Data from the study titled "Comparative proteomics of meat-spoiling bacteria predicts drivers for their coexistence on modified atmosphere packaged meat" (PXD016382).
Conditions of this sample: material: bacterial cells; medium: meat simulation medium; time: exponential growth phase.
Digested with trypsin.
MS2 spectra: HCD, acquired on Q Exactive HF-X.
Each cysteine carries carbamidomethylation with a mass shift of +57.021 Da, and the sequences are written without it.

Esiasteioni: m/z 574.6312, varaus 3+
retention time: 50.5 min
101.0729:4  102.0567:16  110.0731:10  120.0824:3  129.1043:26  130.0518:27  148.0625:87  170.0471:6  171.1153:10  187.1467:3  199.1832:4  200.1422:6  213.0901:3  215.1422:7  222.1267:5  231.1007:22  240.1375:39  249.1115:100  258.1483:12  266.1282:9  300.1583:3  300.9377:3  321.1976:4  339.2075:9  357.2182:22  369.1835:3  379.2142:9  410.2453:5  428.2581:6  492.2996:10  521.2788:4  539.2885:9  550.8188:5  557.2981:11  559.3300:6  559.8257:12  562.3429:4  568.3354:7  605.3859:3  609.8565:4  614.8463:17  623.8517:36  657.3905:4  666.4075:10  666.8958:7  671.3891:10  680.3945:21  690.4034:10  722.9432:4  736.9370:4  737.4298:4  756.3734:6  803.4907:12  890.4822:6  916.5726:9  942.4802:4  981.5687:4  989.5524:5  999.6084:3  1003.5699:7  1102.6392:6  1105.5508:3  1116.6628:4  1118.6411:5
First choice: not identified
Neutral mass: 1720.872 Da